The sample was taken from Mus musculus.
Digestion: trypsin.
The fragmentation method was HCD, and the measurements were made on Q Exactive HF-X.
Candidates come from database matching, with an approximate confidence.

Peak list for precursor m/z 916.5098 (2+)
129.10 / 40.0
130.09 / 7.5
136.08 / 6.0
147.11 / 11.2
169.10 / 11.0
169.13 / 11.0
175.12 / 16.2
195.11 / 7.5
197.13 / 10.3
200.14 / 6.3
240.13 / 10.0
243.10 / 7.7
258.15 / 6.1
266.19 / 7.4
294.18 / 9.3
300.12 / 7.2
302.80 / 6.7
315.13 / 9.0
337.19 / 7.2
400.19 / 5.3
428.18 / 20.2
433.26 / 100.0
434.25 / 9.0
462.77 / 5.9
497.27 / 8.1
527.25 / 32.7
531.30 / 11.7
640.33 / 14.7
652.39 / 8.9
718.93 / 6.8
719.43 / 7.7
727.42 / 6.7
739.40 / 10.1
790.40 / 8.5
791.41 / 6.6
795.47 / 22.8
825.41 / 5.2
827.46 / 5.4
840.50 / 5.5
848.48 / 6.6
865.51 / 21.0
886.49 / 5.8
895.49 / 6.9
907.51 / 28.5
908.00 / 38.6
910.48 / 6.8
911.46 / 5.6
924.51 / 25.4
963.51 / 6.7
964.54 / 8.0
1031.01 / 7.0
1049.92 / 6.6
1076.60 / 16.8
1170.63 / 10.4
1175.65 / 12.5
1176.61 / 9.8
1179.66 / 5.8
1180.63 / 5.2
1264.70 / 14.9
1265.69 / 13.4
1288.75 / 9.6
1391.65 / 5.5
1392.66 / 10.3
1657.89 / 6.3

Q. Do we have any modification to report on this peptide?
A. Yes. Modification list: acetylation on the N-terminus.

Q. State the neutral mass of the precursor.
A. Mass (neutral) 1831.005 Da, computed as (m/z − 1.00728) × 2.

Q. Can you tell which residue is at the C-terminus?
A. Arginine [R].

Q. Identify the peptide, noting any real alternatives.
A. [Acetyl]-AEGQVLVLDGRGHLLGR
Chance of being right: 0.99

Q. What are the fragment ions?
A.
433.26: y8++
908.00: parent-NH3++
527.25: b5
907.51: parent-H2O++
795.47: y15++
865.51: y8
428.18: b4
1076.60: y10-NH3
175.12: y1
640.33: b6
739.40: b7
1288.75: y12-NH3
315.13: internal EGQ
652.39: y6
243.10: b2
300.12: b3
963.51: y9-NH3
848.48: y8-NH3
1180.63: b11

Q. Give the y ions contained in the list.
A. y1, y6, y8 and y15.